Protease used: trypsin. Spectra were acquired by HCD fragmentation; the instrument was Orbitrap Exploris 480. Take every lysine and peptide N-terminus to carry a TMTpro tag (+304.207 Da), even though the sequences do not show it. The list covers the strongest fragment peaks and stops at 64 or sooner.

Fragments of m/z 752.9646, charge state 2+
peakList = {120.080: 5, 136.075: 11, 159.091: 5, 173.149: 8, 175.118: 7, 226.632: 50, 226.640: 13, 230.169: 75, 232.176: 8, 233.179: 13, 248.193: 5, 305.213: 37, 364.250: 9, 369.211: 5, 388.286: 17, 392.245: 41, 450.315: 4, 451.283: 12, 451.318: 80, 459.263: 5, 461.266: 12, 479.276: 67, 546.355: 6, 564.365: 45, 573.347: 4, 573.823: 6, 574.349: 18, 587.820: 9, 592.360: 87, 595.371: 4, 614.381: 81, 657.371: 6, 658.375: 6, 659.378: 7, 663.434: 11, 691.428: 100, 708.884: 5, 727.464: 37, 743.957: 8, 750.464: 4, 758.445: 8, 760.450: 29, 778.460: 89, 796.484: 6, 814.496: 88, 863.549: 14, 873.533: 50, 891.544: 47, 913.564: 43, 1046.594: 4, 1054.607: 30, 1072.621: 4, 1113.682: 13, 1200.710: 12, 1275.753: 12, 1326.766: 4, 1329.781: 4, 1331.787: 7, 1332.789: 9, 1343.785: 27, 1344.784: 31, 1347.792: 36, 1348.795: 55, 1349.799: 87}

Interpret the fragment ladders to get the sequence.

The 2+ precursor ion, m/z 752.9646, has neutral mass 1503.915 Da.

Stepping through the y ions from the C-terminus, beginning from water plus a proton (19.018):
y1 451.318: +432.300 = K(+304.21)
y2 614.381: +163.063 = Y
y3 727.464: +113.083 = L/I
y4 814.496: +87.032 = S
y5 913.564: +99.068 = V
y7 1113.682: +200.118 = a gap (could be L/I + S, or T + V, in either order)
The whole peptide (MH+) lies 391.24 above the last y ion, matching S with the terminal +304.21

We read the b series from the N-terminus, starting from a proton (1.007):
b1 392.245: +391.238 = S with the terminal +304.21
b2 479.276: +87.031 = S
b3 592.360: +113.084 = L/I
b4 691.428: +99.068 = V
b5 778.460: +87.032 = S
b6 891.544: +113.084 = L/I
b7 1054.607: +163.063 = Y
(MH+ - H2O) less the final b ion: 432.30 = K(+304.21)

It matches SSIVSLYK, which is 1503.916 Da by calculation. Telling L from I takes more than these masses.

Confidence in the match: high, 99%
Peak annotations:
m/z 691.428: b4
m/z 778.460: b5
m/z 814.496: y4
m/z 592.360: b3
m/z 614.381: y2
m/z 451.318: y1
m/z 479.276: b2
m/z 873.533: b6-H2O
m/z 891.544: b6
m/z 564.365: a3
m/z 913.564: y5
m/z 392.245: b1
m/z 305.213: tag ion
m/z 727.464: y3
m/z 1054.607: b7
m/z 760.450: b5-H2O
m/z 574.349: b3-H2O
m/z 863.549: a6
m/z 1113.682: y7
m/z 461.266: b2-H2O
m/z 451.283: a2
m/z 136.075: Y immonium
m/z 663.434: a4
m/z 364.250: a1
m/z 743.957: parent-H2O^2
m/z 796.484: y4-H2O
m/z 750.464: a5